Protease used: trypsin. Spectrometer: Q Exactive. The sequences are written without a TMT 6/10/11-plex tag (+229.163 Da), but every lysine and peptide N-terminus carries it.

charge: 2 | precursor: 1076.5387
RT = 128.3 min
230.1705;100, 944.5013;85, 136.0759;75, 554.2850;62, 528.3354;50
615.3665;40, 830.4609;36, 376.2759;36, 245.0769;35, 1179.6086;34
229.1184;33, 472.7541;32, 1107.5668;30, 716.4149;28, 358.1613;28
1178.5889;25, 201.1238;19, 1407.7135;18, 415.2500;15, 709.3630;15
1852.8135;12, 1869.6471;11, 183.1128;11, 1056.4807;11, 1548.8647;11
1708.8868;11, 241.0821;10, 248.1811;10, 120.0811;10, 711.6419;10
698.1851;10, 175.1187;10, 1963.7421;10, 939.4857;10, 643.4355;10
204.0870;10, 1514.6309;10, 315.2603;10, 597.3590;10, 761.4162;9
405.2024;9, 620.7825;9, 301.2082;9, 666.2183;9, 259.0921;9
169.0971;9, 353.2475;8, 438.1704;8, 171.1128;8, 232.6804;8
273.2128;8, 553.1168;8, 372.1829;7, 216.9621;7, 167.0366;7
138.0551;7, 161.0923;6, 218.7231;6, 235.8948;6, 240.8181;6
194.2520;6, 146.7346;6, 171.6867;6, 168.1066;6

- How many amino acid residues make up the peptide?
  Peptide length = 18 residues.

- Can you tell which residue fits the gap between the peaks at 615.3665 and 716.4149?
  The match is threonine (T): gap 101.0484, residue mass 101.0477.

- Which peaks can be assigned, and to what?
  161.09 is y_2 | 301.21 is b_1 | 415.25 is b_2 | 528.34 is b_3 | 615.37 is b_4 | 716.41 is b_5 | 830.46 is b_6 | 944.50 is b_7 | 1107.57 is b_8 | 597.36 is b_4-H2O | 273.21 is a_1 | 358.16 is internal LDE | 136.08 is Y immonium | 230.17 is cleaved tag

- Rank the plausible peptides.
  ANISTNNYALDEVEEVAA
Reliability: 99%
Not ruled out: none in contention

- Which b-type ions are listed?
  b1, b2, b3, b4, b5, b6, b7 and b8.

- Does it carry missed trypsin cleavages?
  The peptide contains none.

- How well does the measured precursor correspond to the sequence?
  That is an error of +4.4 ppm, since the calculated m/z is 1076.5340.